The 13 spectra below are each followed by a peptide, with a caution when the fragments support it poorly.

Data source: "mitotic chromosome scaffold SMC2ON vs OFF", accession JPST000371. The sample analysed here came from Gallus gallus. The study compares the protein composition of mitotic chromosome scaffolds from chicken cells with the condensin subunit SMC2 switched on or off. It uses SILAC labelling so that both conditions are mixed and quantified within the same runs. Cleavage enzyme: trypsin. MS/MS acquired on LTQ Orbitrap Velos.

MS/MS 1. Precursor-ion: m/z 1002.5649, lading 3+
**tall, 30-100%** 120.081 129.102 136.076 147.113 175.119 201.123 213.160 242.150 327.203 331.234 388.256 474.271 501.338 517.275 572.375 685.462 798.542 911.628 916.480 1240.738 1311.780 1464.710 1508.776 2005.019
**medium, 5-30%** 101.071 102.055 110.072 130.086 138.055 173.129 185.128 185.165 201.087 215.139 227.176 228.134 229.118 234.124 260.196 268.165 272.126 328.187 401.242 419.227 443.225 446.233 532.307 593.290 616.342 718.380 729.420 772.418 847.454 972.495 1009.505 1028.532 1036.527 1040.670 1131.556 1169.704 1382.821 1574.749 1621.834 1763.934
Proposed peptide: VINFPFPTPPPTEALAAAEELLIALGALK selected as M+2
Estimated probability: 99%
Also possible: -
Chemical formula: C143H227N31O39
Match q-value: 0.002
Taxon: Gallus gallus
Peaks accounted for:
y1	147.113
y2	260.196
y3	331.234
y4	388.256
y5	501.338
y6	572.375
y7	685.462
y8	798.542
y9	911.628
y10	1040.670
y11	1169.704
y12	1240.738
y13	1311.780
y14	1382.821
b2	213.160
b3	327.203
b4	474.271
b14	1508.776
b17	1763.934
y1-18	129.102
y1-17	130.086
a2	185.165
int(AL)	185.128
int(EA)	201.087
int(LL)	227.176
int(IN)	228.134
int(ALG)	242.150
int(AAE)	272.126
int(PFPT)	443.225
int(PPPTEA)	593.290
Imm-E	102.055
Imm-F	120.081

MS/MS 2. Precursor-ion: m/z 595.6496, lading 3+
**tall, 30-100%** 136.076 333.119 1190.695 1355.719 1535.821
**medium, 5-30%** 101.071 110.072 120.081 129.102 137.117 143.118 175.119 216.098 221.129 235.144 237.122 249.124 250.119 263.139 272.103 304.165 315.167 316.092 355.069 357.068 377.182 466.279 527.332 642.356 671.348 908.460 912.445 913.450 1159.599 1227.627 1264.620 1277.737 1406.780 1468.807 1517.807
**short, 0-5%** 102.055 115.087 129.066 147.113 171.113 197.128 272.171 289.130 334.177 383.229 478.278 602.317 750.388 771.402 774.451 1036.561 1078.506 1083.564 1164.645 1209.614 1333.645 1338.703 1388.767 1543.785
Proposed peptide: TFEELKKHEDAAIPR selected as M+1
Estimated probability: 99%
Also possible: -
Chemical formula: C79H126N22O25
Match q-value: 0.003
Taxon: Gallus gallus
Peaks accounted for:
y1	175.119
y2	272.171
y5	527.332
y6	642.356
y7	771.402
y8	908.460
y9	1036.561
y10	1164.645
y11	1277.737
y12	1406.780
y13	1535.821
b2	249.124
y12-18	1388.767
y13-18	1517.807
a2	221.129
Imm-E	102.055
Imm-H	110.072
Imm-F	120.081

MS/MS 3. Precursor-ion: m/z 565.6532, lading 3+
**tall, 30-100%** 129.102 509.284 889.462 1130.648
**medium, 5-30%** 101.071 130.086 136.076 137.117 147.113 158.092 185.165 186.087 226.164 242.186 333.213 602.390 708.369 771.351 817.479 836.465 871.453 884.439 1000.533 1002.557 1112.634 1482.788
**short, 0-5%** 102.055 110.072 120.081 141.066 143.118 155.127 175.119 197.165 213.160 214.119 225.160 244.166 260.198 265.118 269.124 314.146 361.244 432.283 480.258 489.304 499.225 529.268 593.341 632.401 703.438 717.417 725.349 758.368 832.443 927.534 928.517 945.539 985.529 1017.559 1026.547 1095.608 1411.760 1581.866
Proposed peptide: IVAK(+8)DAHEQLAVADAK(+8)
Estimated probability: 25%
Also possible: other (prob. 75%)
Peaks accounted for:
y1	155.127
y2	226.164
y13	1411.760
y14	1482.788
y15	1581.866
b2	213.160
b9	1000.533
y1-18	137.117
b10-18	1095.608
a2	185.165
Imm-Q	101.071
Imm-E	102.055
Imm-H	110.072

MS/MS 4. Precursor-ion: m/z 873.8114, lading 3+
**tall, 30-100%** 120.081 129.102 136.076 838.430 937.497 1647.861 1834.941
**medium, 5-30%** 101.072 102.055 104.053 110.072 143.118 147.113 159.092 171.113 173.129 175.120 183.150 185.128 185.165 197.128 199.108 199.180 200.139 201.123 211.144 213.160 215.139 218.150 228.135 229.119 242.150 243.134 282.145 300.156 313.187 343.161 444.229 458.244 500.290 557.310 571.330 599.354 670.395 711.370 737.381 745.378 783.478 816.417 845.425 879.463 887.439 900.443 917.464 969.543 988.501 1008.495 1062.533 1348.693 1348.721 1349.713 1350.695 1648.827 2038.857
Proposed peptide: AVAMALLLWPTTPTNVVTDSAFVAK selected as M+3
Estimated probability: 98%
Also possible: -
Chemical formula: C121H194N28O34S
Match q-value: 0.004
Peaks accounted for:
y1	147.113
y2	218.150
y7	737.381
y8	838.430
y9	937.497
y13	1348.721
y16	1647.861
y17^2	917.464
b2	171.113
b3	242.150
b5	444.229
b6	557.310
b7	670.395
b8	783.478
y1-18	129.102
y2-18	200.139
y2-17	201.123
a2	143.118
int(AL)	185.128
int(PT)	199.108
int(PTT-18)	282.145
int(PTT)	300.156
int(NVV)	313.187
Imm-M	104.053
Imm-F	120.081
Imm-W	159.092
y13 13C	1349.713

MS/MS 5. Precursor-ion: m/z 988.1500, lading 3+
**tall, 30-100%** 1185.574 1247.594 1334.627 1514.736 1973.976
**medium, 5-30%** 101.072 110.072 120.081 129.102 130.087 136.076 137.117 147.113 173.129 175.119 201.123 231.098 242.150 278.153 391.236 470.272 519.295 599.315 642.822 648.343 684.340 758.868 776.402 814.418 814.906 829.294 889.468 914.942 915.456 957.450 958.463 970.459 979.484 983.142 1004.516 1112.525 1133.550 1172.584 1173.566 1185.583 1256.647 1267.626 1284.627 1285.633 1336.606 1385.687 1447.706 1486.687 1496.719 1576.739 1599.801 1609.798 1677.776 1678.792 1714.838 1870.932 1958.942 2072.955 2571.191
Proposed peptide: LRAEEKDDLDVTELSNEDLQEQLMK selected as M+1
Estimated probability: 99%
Also possible: -
Chemical formula: C123H205N33O49S
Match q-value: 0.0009
Peaks accounted for:
y1	147.113
y2	278.153
y3	391.236
y4	519.295
y5	648.343
y6	776.402
y7	889.468
y8	1004.516
y9	1133.550
y10	1247.594
y11	1334.627
y12	1447.706
y13	1576.739
y14	1677.776
b4	470.272
b5	599.315
b8	957.450
b10	1185.574
b11	1284.627
b11^2	642.822
b12	1385.687
b13	1514.736
b14^2	814.418
b15	1714.838
b16^2	914.942
b17^2	979.484
b18	2072.955
b22	2571.191
y1-18	129.102
y1-17	130.087
y20-17^2	1173.566
b11-17	1267.626
b12-18^2	684.340
b13-18	1496.719
b14-18	1609.798
b17-18^2	970.459
a11	1256.647
int(VT-28)	173.129
int(VT)	201.123
int(TE)	231.098
int(LQ)	242.150
Imm-Q	101.072
b11 13C	1285.633
y14 13C	1678.792

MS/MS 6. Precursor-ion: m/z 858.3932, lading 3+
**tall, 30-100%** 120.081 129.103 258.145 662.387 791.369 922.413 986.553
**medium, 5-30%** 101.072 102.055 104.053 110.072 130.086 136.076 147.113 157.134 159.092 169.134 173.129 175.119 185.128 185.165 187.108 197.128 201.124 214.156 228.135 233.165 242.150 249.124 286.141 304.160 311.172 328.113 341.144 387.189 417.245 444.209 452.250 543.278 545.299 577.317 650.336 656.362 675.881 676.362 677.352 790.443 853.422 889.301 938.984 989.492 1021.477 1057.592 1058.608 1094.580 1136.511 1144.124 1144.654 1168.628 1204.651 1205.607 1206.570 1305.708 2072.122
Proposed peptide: KVSFSLPDDSETEDVMDMQLER selected as M+2
Estimated probability: 90%
Also possible: -
Chemical formula: C107H171N27O42S2
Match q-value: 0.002
Taxon: Gallus gallus
Peaks accounted for:
y1	175.119
y2	304.160
y3	417.245
y4	545.299
y6	791.369
y7	922.413
y8	1021.477
y9	1136.511
b6	662.387
b9	989.492
y6-18^2	387.189
int(PDD)	328.113
Imm-Q	101.072
Imm-E	102.055
Imm-M	104.053
Imm-F	120.081

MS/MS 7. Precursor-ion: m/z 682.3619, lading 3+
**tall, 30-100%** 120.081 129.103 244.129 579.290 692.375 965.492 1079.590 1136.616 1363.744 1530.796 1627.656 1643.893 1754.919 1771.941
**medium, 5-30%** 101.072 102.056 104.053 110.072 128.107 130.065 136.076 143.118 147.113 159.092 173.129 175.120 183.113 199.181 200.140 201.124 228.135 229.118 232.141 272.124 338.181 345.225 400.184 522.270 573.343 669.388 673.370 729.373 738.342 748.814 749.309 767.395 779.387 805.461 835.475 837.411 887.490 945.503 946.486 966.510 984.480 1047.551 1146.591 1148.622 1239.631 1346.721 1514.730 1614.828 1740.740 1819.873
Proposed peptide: LSTKPPPNMIC(cam)LLGPSYR selected as M+1
Estimated probability: 99%
Also possible: -
Chemical formula: C91H150N24O25S2
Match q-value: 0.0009
Taxon: Gallus gallus
Peaks accounted for:
y1	175.120
y2	338.181
y4	522.270
y5	579.290
y6	692.375
y7	805.461
y8	965.492
y14	1614.828
b2	201.124
b8	835.475
b9	966.510
b10	1079.590
b11	1239.631
b2-18	183.113
a2	173.129
Imm-M	104.053
Imm-Y	136.076

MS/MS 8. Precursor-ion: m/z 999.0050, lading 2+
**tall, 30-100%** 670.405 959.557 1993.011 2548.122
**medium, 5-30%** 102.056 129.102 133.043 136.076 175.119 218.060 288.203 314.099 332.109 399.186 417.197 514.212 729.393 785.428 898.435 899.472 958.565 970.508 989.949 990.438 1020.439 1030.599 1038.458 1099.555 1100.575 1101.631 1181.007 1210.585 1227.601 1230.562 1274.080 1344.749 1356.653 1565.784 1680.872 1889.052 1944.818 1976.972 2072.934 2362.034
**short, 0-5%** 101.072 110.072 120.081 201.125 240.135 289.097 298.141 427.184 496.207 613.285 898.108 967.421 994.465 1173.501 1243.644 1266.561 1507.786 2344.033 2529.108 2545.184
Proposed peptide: EDAPLGPQLQSMPSEQIR selected as M+1
Estimated probability: 30%
Also possible: ASKMDSELQGFLEAARSR selected as M+1 (prob. 25%); other (prob. 45%)
More than one sequence is compatible with the scan.
Peaks accounted for for the leading candidate:
y1	175.119
y2	288.203
y6	729.393
y15	1680.872
y14-18	1565.784
a1	102.056
Imm-Q	101.072

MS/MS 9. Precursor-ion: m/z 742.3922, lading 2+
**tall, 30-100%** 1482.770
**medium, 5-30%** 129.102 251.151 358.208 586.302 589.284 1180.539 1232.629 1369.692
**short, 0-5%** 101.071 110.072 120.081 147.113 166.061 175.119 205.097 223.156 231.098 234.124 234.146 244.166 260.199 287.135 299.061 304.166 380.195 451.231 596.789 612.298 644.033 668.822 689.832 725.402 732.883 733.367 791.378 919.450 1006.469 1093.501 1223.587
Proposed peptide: LHEALKQC(cam)QDLK selected as M+1
Estimated probability: 99%
Also possible: -
Chemical formula: C63H107N19O20S
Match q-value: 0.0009
Peaks accounted for:
y1	147.113
y2	260.199
y6	791.378
y7	919.450
y10	1232.629
y11	1369.692
b2	251.151
b3	380.195
b4	451.231
b10	1223.587
b10^2	612.298
y1-18	129.102
a2	223.156
precursor-18^2	732.883
precursor-17^2	733.367
precursor	1482.770
Imm-Q	101.071
Imm-H	110.072

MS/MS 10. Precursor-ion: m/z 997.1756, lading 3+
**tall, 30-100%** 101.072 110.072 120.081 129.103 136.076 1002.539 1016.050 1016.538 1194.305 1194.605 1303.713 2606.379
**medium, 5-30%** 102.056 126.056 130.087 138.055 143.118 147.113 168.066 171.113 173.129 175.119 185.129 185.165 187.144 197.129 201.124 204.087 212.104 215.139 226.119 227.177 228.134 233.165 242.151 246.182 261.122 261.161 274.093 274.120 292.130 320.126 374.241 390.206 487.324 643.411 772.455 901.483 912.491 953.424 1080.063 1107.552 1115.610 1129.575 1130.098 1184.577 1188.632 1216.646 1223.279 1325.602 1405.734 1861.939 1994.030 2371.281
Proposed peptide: IFESFEAEGFSVIQTSTLTEEGVIQVK selected as M+1
Estimated probability: 98%
Also possible: -
Chemical formula: C135H210N30O46
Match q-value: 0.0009
Peaks accounted for:
y1	147.113
y2	246.182
y3	374.241
y4	487.324
y6	643.411
y7	772.455
y9	1002.539
y12	1303.713
b2	261.161
b3	390.206
b8	953.424
y1-18	129.103
y1-17	130.087
b12-18	1325.602
a2	233.165
int(GFS-18)	274.120
int(GFS)	292.130
Imm-Q	101.072
Imm-E	102.056
Imm-F	120.081

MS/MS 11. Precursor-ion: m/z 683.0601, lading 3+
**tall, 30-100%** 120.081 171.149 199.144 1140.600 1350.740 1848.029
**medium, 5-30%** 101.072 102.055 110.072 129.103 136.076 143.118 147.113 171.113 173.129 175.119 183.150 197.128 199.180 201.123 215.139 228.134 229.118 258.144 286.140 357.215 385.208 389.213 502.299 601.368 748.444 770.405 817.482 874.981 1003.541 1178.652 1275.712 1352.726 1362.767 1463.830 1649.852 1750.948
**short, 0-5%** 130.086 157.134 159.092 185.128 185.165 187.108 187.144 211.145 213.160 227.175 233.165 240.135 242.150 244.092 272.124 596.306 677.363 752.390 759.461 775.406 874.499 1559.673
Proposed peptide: VVVN(deam)GLIPIHEDASLLISR selected as M+1
Estimated probability: 90%
Also possible: -
Chemical formula: C92H156N24O28
Taxon: Gallus gallus
Peaks accounted for:
y1	175.119
y8	874.499
y9	1003.541
y10	1140.600
y12	1350.740
y13	1463.830
y16^2	874.981
y17	1848.029
b2	199.144
a2	171.149
int(GL-28)	143.118
int(GL)	171.113
int(SL-28)	173.129
int(IP-28)	183.150
int(LI-28)	199.180
int(SL)	201.123
int(IP)	211.145
int(LI)	227.175
int(VN(deam)G)	272.124
int(N(deam)GL)	286.140
int(VN(deam)GL)	385.208
Imm-E	102.055
Imm-H	110.072

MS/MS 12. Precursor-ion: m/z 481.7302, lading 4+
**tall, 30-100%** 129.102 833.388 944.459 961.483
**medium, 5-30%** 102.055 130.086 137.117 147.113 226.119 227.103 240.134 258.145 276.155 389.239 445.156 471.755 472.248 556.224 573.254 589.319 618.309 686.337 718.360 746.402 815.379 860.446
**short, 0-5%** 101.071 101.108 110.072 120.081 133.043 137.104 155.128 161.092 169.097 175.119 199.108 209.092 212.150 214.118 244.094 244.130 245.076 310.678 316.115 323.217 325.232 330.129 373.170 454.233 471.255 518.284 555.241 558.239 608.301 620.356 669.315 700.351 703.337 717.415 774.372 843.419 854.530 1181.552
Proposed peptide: unknown

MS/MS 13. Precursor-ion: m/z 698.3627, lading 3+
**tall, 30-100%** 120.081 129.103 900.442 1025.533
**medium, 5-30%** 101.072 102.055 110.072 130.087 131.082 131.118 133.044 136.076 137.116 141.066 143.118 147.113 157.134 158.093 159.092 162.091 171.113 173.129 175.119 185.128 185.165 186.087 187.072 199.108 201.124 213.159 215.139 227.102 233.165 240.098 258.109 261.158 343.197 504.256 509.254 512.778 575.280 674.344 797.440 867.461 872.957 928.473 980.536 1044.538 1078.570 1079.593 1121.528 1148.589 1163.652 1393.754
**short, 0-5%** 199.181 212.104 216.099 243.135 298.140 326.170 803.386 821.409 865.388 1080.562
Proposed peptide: LSFFALRDQ(deam)IPEVANNEK selected as M+1
Estimated probability: 55%
Also possible: LSFFALRDQIPEVANNEK selected as M+2 (prob. 35%)
Either deamidation, or the instrument picked a heavier isotope.
Taxon: Gallus gallus
Peaks accounted for for the leading candidate:
y1	147.113
y5	575.280
y6	674.344
y7	803.386
y8	900.442
y15^2	872.957
b2	201.124
y1-18	129.103
y1-17	130.087
a2	173.129
int(PEV)	326.170
Imm-E	102.055
Imm-F	120.081